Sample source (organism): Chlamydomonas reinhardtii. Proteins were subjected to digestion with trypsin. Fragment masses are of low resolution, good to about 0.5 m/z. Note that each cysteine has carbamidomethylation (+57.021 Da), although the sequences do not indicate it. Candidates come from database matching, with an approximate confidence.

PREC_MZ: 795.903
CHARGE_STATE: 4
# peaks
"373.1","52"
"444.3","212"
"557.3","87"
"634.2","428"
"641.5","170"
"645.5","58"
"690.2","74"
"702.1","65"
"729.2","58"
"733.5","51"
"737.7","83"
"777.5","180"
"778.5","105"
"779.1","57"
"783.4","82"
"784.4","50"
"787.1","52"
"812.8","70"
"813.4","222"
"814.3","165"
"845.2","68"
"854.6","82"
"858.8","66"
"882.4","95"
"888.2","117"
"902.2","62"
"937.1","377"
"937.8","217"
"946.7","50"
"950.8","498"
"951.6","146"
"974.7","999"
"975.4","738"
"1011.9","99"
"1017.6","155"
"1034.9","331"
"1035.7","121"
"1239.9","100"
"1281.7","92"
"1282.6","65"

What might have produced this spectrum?
MQLFQAQHEPAPSLEALFSFVHLDPATR (firm)

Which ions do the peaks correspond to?
m/z 373.1: b3
m/z 444.3: y4
m/z 557.3: b9(2+)
m/z 634.2: y17(3+)
m/z 641.5: b11(2+)
m/z 645.5: y11(2+)
m/z 702.1: y12(2+)
m/z 737.7: y13(2+)
m/z 854.6: b15(2+)
m/z 858.8: y15(2+)
m/z 902.2: y16(2+)
m/z 937.1: y25(3+)
m/z 946.7: b17(2+)
m/z 950.8: y17(2+)
m/z 974.7: y26(3+)
m/z 1017.6: y27(3+)
m/z 1034.9: y19(2+)
m/z 1281.7: b11
m/z 1282.6: b11 13C